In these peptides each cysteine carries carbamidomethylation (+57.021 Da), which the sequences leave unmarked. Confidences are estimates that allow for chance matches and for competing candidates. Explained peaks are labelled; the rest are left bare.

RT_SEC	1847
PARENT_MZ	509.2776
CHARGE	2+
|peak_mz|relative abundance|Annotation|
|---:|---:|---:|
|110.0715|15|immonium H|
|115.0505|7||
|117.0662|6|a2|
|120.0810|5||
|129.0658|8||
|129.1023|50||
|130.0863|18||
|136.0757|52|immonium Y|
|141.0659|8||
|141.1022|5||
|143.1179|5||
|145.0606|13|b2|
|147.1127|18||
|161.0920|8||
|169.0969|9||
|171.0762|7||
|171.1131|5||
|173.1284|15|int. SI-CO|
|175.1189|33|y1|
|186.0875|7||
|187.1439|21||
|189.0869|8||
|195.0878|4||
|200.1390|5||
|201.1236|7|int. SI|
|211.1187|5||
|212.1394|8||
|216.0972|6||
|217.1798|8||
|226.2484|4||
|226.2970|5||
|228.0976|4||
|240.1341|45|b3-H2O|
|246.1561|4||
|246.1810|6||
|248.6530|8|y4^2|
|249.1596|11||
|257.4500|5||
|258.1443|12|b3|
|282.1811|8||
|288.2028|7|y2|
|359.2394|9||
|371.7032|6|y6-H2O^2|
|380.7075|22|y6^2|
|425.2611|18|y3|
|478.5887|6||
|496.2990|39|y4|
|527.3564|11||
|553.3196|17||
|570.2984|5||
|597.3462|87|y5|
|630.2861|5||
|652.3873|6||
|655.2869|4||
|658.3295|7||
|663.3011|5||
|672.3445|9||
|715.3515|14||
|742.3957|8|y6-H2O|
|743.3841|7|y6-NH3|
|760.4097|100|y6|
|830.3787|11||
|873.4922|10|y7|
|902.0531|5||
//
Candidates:
- GSIYTAHIR, probability 99%
Formula: C45H72N14O13
Theoretical neutral mass: 1016.5403 Da
Precursor error: +0.3 ppm
Share of listed intensity explained: 57%
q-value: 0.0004
Organism: Phaffia rhodozyma
Observed mass: 1016.541 Da
Order not shown by the fragments: G1-S2

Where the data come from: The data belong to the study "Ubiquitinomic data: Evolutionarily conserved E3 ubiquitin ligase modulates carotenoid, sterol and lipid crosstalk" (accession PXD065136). Species: Phaffia rhodozyma. Sample details: strain: CBS 6938; material: cells; time: 12 h culture; extract: K-ε-GG ubiquitin remnant peptide enrichment. enzyme=trypsin. Instrument used: Q Exactive HF-X. Fragmentation used: HCD.